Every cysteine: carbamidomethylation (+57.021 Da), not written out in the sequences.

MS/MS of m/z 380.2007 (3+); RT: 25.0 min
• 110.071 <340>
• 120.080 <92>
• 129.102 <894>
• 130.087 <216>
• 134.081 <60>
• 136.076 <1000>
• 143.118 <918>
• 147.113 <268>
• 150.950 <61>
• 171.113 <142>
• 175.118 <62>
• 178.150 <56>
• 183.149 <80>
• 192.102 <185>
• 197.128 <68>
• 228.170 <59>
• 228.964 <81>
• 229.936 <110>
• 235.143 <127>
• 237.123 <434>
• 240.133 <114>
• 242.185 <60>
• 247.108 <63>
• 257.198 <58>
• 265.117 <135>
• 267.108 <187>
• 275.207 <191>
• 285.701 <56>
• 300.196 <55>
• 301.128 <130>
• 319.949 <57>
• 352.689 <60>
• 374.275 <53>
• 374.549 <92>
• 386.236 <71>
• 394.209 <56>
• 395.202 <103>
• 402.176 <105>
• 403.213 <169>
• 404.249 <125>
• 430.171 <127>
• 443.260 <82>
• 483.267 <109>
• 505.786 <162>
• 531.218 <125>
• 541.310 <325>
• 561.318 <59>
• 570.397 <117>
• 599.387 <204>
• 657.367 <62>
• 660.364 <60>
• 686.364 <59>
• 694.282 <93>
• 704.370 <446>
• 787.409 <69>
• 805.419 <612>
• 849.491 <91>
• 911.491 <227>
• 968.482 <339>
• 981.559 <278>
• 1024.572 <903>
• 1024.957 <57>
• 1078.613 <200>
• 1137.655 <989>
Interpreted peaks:
136.076 → imm. Y
143.118 → a2
129.102 → y1-18
805.419 → y6
704.370 → y5
237.123 → internal YT-28
110.071 → imm. H
968.482 → y7
541.310 → y4
147.113 → y1
130.087 → y1-17
275.207 → y2
267.108 → internal HE
403.213 → y6(2+)
171.113 → b2
265.117 → internal YT
301.128 → internal YH
430.171 → internal YHE
404.249 → y3
531.218 → internal TYHE
402.176 → internal TYH
395.202 → internal HEK
386.236 → y3-18
787.409 → y6-18
247.108 → internal YT-18
352.689 → y5(2+)
686.364 → y5-18
257.198 → y2-18
394.209 → y6-18(2+)
Candidate peptides:
- AVYTYHEKK [confident]
Calculated monoisotopic mass: 1137.5819 Da | Precursor error: -1.4 ppm | Explained intensity: 60% | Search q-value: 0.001 | Protein match: Nitric oxide synthase-interacting protein (NOSIP, Q9Y314) | Protein positions: 12-20 | Organism: Homo sapiens | Observed mass: 1137.580 Da | Residues whose order the peaks leave open: A1-V2

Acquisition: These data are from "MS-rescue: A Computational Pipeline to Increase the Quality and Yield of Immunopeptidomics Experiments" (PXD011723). The sample under study is from Homo sapiens. The experiment did not involve protease digestion of the sample. Which instrument? Orbitrap Fusion Lumos.